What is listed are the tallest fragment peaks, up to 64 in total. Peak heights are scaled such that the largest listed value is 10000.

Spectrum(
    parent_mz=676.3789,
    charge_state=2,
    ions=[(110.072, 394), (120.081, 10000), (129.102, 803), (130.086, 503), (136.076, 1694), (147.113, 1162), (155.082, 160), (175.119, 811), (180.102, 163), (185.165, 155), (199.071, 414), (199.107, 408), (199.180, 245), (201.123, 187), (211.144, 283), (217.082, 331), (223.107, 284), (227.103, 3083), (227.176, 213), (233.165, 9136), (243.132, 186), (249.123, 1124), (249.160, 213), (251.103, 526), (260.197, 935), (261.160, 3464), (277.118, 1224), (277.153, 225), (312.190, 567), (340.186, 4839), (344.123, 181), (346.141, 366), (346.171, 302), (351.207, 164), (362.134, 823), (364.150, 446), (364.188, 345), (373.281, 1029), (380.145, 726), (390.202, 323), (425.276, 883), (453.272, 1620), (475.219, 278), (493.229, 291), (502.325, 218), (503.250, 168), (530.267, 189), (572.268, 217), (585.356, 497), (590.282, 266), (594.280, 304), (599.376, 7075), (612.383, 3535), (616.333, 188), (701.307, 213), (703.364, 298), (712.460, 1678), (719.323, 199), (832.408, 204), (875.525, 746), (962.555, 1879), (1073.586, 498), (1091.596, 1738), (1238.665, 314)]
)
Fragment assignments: 120.081 (imm F), 129.102 (y1-H2O), 130.086 (y1-NH3), 136.076 (imm Y), 147.113 (y1), 199.071 (int(ES-H2O)), 199.107 (int(PE-CO)), 199.180 (int(II-CO)), 211.144 (int(LP)), 217.082 (int(ES)), 223.107 (int(SY-CO)), 227.103 (int(PE)), 227.176 (int(II)), 233.165 (a2), 243.132 (int(EI)), 249.123 (int(FE-CO)), 249.160 (int(YL-CO)), 251.103 (int(SY)), 260.197 (y2), 261.160 (b2), 277.118 (int(FE)), 277.153 (int(YL)), 340.186 (int(LPE)), 346.141 (int(FES-H2O)), 362.134 (int(ESY-H2O)), 364.150 (int(FES)), 364.188 (int(SYL)), 373.281 (y3), 380.145 (int(ESY)), 390.202 (b3), 453.272 (int(LPEI)), 493.229 (int(ESYL)), 502.325 (y4), 503.250 (int(YLPE)), 599.376 (y5), 712.460 (y6), 875.525 (y7), 962.555 (y8), 1073.586 (y9-H2O), 1091.596 (y9), 1238.665 (y10)
Leading candidate: LFESYLPEIIK 99%
Formula: C66H102N12O18
Explained intensity: 86%
Neutral mass: 1350.743 Da
Order taken from the database: none

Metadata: Species in the dataset: Spodoptera frugiperda and Trichoplusia ni. Sample conditions: strain: Sf21; material: cells; extract: tryptic peptides, high pH reversed-phase prefractionated; method: MaxQuant Andromeda peak list, HCD FTMS. The peptides come from proteins digested with trypsin. Charge deconvolution was applied to those fragments whose charge was readable.